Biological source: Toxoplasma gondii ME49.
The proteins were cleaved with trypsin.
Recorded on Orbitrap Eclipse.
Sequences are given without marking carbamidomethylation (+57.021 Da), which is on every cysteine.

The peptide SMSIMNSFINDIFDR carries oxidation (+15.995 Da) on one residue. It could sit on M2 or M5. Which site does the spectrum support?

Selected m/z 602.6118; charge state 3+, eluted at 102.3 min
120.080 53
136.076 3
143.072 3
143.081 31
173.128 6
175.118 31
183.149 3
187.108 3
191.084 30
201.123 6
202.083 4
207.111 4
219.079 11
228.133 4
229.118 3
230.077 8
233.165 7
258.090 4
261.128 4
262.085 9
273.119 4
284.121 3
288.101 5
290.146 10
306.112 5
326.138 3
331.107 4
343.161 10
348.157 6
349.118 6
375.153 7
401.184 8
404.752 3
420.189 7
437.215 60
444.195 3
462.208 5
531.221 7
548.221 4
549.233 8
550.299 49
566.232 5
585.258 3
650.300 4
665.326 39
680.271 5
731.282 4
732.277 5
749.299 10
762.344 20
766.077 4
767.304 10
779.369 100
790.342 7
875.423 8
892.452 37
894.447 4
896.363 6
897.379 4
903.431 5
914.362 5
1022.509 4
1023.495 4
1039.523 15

The site is M5: SMSIM[Oxidation]NSFINDIFDR. b2 at 219.079 and b3 at 306.112 will fit M5 but will not fit M2.

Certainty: 99%
Fragment matches: 120.080: imm F | 173.128: int. SI-CO | 175.118: y1 | 191.084: a2 | 201.123: int. SI | 202.083: int. NS | 219.079: b2 | 228.133: int. IN | 229.118: int. DI | 230.077: int. ND | 261.128: int. IM[Oxidation] | 262.085: int. M[Oxidation]N | 273.119: y2-NH3 | 288.101: b3-H2O | 290.146: y2 | 306.112: b3 | 331.107: int. M[Oxidation]NS-H2O | 343.161: int. IND | 348.157: int. SIM[Oxidation] | 349.118: int. M[Oxidation]NS | 401.184: b4-H2O | 420.189: y3-NH3 | 437.215: y3 | 548.221: b5-H2O | 550.299: y4 | 566.232: b5 | 665.326: y5 | 680.271: b6 | 749.299: b7-H2O | 762.344: y6-NH3 | 767.304: b7 | 779.369: y6 | 875.423: y7-NH3 | 892.452: y7 | 896.363: b8-H2O | 1039.523: y8